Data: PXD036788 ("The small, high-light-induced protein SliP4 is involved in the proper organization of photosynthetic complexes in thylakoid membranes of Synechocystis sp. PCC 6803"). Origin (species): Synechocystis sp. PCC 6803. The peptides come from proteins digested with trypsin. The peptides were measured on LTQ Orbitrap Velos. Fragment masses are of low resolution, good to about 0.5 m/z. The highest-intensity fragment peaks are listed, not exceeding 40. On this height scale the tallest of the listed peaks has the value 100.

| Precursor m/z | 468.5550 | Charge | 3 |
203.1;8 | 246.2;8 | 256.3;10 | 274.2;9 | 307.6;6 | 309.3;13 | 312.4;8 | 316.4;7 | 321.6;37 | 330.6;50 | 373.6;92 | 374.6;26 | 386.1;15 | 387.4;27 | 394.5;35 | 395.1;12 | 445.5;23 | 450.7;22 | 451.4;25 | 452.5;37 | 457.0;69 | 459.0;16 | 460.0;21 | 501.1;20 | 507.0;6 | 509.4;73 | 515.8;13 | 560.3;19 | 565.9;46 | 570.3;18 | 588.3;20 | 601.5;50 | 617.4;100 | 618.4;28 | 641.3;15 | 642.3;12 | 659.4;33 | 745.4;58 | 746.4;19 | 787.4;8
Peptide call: DSAINSAQGDAQAR - secure
Modified residues: none
Molecular formula: C54H90N20O24
Protein match: Uncharacterized protein slr1128 (slr1128, P72655)
Residues: 194-207
Organism: Synechocystis sp.
Order not fixed by the main ion series: D1-S2, D10-A11, A13-R14
Peak annotations: 203.1 [b2+] | 246.2 [y2+] | 274.2 [b3+] | 309.3 [y6++] | 330.6 [b7++] | 373.6 [y7++] | 394.5 [b8++] | 452.5 [y9++] | 507.0 [b11-H2O++] | 509.4 [y10++] | 515.8 [b11++] | 560.3 [y5+] | 565.9 [y11++] | 570.3 [b6-H2O+] | 588.3 [b6+] | 601.5 [y12++] | 617.4 [y6+] | 618.4 [y6+ 13C] | 641.3 [b7-H2O+] | 659.4 [b7+] | 745.4 [y7+] | 746.4 [y7+ 13C] | 787.4 [b8+]